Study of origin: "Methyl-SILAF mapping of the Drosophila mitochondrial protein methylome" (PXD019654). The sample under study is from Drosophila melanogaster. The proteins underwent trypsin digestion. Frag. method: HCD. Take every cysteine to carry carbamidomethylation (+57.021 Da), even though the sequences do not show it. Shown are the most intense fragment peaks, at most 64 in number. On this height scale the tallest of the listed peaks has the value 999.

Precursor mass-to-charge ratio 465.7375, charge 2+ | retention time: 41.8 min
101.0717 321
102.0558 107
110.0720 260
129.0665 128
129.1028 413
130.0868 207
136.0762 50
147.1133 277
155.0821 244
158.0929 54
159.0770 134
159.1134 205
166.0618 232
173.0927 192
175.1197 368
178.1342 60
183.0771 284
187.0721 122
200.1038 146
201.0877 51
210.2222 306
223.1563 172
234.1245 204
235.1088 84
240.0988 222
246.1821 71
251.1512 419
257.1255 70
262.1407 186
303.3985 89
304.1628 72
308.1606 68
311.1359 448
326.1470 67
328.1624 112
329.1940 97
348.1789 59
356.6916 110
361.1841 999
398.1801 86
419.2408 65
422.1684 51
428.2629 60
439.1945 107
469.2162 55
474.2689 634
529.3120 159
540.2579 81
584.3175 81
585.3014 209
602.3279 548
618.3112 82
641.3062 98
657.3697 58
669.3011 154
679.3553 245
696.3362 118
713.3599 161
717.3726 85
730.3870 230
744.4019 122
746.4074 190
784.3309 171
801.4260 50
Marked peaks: 175.1197 = y1 +R, 304.1628 = y2 +E, 361.1841 = y3 +G, 474.2689 = y4 +L, 602.3279 = y5 +Q, 730.3870 = y6 +Q, 801.4260 = y7 +A, 201.0877 = b2 +EA, 158.0929 = y1-17, 584.3175 = y5-18, 585.3014 = y5-17, 713.3599 = y6-17, 356.6916 = y6-18^2, 183.0771 = b2-18, 311.1359 = b3-18, 439.1945 = b4-18, 102.0558 = a1, 173.0927 = a2, 159.0770 = int. GE-28, 187.0721 = int. GE, 200.1038 = int. AQ, 257.1255 = int. QQ, 328.1624 = int. AQQ, 101.0717 = Q immonium
Peptide: EAQQLGER
Certainty: near certain
Other candidates: none
Modifications: none; Molecular formula: C37H63N13O15; Precursor mass error: +4.1 ppm; Share of listed intensity explained: 48%; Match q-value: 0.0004; Protein match: Isoform A of Arginine kinase 1 (Argk1, P48610-2); Organism: Drosophila melanogaster; Observed mass: 929.460 Da; Order not shown by the fragments: none